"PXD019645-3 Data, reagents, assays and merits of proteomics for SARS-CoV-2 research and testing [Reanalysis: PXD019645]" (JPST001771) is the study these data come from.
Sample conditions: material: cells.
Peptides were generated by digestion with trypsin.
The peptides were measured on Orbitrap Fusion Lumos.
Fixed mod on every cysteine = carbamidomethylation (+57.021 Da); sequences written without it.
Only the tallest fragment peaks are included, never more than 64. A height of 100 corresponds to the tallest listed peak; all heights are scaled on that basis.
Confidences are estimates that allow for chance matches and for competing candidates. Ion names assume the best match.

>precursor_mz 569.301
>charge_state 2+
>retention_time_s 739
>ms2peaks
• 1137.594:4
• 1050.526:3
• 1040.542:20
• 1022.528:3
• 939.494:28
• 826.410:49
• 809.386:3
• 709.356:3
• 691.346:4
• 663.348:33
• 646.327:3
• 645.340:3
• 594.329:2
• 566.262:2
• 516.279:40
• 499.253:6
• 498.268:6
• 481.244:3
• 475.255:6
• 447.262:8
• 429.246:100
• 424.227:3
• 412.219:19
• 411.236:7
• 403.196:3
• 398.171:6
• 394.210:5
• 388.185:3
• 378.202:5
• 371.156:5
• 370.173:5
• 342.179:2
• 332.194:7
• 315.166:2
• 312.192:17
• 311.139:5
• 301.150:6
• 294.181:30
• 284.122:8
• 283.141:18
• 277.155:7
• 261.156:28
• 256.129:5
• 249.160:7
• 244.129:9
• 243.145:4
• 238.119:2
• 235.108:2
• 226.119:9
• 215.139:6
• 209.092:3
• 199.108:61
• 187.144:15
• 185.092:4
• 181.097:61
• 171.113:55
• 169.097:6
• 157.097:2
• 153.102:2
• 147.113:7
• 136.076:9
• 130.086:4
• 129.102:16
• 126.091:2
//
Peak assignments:
- y1, 147.113
- y4, 378.202
- y5, 475.255
- y7, 709.356
- b4, 429.246
- b5, 516.279
- b6, 663.348
- y1-H2O, 129.102
- y1-NH3, 130.086
- y7-H2O, 691.346
- b4-H2O, 411.236
- b5-H2O, 498.268
- b6-H2O, 645.340
- precursor, 1137.594
Candidate: IIAMSFPSSGK
Reliability: 80%
Precursor neutral mass: 1136.587 Da